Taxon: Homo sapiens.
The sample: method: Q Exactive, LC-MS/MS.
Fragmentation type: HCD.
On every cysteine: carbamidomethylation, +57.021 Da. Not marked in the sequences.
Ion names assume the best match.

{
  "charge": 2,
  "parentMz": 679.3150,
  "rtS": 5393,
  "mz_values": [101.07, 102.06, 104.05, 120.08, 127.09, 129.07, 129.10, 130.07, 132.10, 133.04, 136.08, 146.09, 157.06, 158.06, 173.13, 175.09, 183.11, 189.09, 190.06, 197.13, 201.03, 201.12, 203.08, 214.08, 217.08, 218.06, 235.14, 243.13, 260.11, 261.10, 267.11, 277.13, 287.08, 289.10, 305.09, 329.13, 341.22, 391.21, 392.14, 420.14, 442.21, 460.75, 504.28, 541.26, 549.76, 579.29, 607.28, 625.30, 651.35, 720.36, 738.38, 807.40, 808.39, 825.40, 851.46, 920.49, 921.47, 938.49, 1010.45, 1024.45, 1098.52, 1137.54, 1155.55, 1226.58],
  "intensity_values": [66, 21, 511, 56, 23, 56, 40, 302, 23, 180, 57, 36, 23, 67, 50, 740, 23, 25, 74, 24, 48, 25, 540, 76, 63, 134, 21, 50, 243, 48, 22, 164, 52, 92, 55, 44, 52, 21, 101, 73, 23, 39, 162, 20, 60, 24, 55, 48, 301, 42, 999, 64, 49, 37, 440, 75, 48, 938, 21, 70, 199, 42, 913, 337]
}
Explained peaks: y6 = 738.38, y8 = 938.49, y10 = 1155.55, a2 = 175.09, b2 = 203.08, imm(M) = 104.05, y7 = 851.46, y11 = 1226.58, y5 = 651.35, b3 = 260.11, y9 = 1098.52, imm(C(cam)) = 133.04, y4 = 504.28, internal-GC = 218.06, a4 = 392.14, internal-AGC = 289.10, y8-18 = 920.49, internal-GC-28 = 190.06, b4 = 420.14, internal-AG-28 = 101.07, internal-SE = 217.08, y9(2+) = 549.76, internal-AG = 129.07, imm(F) = 120.08, internal-GCS = 305.09, internal-GCS-18 = 287.08, internal-SL-28 = 173.13, y2-18 = 243.13, y8-17 = 921.47, y6-18 = 720.36, y10-18 = 1137.54, y8-18(2+) = 460.75, internal-SL = 201.12, internal-SE-28 = 189.09, internal-SL-18 = 183.11, y1 = 132.10, imm(E) = 102.06, b9 = 1010.45, internal-SFR = 391.21, y9-17(2+) = 541.26
Interpretation: MAGCSLSFRSEL
Probability: 99%
Modifications: only the fixed ones
Molecular formula: C56H92N16O19S2
Calculated mass: 1356.6166 Da
Explained intensity: 85%
Cleavages seen: 10 of 11
Residues whose order the peaks leave open: S10-E11